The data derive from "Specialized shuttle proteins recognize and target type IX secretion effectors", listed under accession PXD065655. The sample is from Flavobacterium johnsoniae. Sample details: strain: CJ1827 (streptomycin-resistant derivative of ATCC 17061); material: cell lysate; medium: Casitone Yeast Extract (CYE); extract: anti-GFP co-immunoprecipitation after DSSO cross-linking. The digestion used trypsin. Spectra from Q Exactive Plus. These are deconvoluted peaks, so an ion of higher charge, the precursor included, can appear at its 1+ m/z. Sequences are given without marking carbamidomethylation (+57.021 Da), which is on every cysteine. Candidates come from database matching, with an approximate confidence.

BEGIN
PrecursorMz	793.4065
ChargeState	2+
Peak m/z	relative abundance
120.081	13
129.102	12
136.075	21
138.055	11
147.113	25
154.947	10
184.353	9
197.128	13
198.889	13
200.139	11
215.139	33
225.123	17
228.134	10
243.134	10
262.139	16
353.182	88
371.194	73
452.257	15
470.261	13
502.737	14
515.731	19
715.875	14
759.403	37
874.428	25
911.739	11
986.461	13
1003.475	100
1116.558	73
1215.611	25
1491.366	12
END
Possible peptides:
1) EIQVIEN[Deamidated]NQALADK: probable, 90%
2) EIQVIENN[Deamidated]QALADK: outside chance, 5%
These differ only in where the modification sits.
Molecular formula: C67H112N18O26 | Bonds covered: 8 of 13 | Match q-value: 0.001 | Observed mass: 1584.798 Da
Peak identities, taking the likeliest candidate: 129.102 y(1)-H2O | 147.113 y(1) | 200.139 int(QV-CO) | 215.139 a(2) | 225.123 b(2)-H2O | 228.134 int(QV) | 243.134 b(2) | 262.139 y(2) | 353.182 b(3)-H2O | 371.194 b(3) | 452.257 b(4)-H2O | 470.261 b(4) | 759.403 y(7) | 874.428 y(8) | 986.461 y(9)-NH3 | 1003.475 y(9) | 1116.558 y(10) | 1215.611 y(11)